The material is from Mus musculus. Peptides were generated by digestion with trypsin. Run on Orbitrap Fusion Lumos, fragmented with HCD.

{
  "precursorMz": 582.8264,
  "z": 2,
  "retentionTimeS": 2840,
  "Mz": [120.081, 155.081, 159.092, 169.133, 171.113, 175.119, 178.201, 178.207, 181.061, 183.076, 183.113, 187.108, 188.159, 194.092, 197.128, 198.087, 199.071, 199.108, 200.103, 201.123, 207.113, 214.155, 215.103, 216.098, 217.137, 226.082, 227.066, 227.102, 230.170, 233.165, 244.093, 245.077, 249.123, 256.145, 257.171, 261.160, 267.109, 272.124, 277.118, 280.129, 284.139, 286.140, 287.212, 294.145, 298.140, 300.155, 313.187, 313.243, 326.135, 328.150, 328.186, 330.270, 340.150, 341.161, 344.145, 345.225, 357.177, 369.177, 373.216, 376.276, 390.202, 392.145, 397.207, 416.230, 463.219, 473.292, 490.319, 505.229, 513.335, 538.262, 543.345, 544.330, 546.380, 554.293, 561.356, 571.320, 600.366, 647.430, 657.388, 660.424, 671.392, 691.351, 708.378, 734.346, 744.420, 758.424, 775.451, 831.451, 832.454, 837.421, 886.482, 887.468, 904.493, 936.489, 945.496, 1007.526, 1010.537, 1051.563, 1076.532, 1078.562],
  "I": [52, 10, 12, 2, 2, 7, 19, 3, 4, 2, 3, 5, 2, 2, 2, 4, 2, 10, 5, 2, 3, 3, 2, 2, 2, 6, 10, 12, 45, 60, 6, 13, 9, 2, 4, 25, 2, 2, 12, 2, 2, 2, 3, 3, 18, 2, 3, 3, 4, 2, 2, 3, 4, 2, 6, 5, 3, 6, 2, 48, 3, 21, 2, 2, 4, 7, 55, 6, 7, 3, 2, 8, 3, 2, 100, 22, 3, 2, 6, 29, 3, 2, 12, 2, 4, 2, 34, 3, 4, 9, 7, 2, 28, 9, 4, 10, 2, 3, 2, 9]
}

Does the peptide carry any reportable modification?
Yes, this peptide has a TMT 6/10/11-plex tag on K8.

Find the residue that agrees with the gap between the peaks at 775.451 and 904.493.
The peaks are 129.042 apart, matching glutamate (E) with residue mass 129.043.

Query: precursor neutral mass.
That works out to 1163.638 Da: (m/z − 1.00728) × 2.

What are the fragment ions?
120.081 -> imm F | 171.113 -> int. VA | 187.108 -> int. DV-CO | 215.103 -> int. DV | 227.066 -> int. ED-H2O | 230.170 -> cleaved tag | 233.165 -> a2 | 245.077 -> int. ED | 249.123 -> int. FE-CO | 261.160 -> b2 | 277.118 -> int. FE | 286.140 -> int. DVA | 326.135 -> int. EDV-H2O | 344.145 -> int. EDV | 376.276 -> y1 | 390.202 -> b3 | 392.145 -> int. FED | 473.292 -> y2-NH3 | 490.319 -> y2 | 505.229 -> b4 | 543.345 -> y3-H2O | 544.330 -> y3-NH3 | 561.356 -> y3 | 660.424 -> y4 | 758.424 -> y5-NH3 | 775.451 -> y5 | 886.482 -> y6-H2O | 887.468 -> y6-NH3 | 904.493 -> y6 | 1051.563 -> y7

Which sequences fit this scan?
1. LFEDVANK[TMT6plex] (confident)

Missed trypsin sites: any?
It has none.

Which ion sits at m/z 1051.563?
It is y7 at m/z 1051.563: the last 7 residues (FEDVANK), charge 1+.

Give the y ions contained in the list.
y1, y2, y3, y4, y5, y6 and y7.